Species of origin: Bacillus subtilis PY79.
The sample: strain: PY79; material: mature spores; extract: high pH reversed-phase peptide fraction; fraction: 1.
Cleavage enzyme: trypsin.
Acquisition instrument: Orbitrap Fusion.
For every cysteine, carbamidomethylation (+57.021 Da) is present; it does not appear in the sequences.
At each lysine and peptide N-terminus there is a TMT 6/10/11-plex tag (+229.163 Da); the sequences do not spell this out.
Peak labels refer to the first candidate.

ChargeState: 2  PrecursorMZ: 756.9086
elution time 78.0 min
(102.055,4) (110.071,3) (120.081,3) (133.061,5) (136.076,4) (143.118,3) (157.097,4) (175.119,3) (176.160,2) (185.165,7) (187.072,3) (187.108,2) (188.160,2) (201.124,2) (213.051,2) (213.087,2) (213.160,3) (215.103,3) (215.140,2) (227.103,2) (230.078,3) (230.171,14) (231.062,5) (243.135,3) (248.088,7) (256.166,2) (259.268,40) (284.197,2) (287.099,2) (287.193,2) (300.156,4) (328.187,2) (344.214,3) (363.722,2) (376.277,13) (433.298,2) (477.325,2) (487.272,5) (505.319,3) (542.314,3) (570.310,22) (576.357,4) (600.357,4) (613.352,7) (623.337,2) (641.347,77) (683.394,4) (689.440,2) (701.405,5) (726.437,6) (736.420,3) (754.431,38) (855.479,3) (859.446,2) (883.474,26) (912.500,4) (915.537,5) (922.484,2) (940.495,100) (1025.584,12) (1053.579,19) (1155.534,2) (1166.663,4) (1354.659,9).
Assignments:
133.061	y(1) +N
248.088	y(2) +D
287.193	b(1) +G
344.214	b(2) +G
570.310	b(4) +PE
641.347	b(5) +A
754.431	b(6) +I
883.474	b(7) +E
940.495	b(8) +G
1053.579	b(9) +I
1166.663	b(10) +L
230.078	y(2)-H2O
231.062	y(2)-NH3
623.337	b(5)-H2O
736.420	b(6)-H2O
922.484	b(8)-H2O
542.314	a(4)
613.352	a(5)
726.437	a(6)
855.479	a(7)
912.500	a(8)
1025.584	a(9)
185.165	internal LV-CO
187.072	internal EG
187.108	internal VD-CO
213.160	internal LV
215.103	internal VD
215.140	internal IE-CO
227.103	internal PE
243.135	internal IE
284.197	internal GIL
300.156	internal IEG
328.187	internal LVD
102.055	immonium E
230.171	whole tag
Assignment: GGPEAIEGILVDN - 0.99
Molecular formula: C63[13C]4H110N15[15N]O23 | Theoretical neutral mass: 1511.8034 Da | Share of listed intensity explained: 75% | Bonds covered: 11 of 12 | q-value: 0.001 | Protein match: Spore coat protein B (cotB, P07789) | Species: Bacillus subtilis | Observed mass: 1511.803 Da | Termini: one end was not made by the enzyme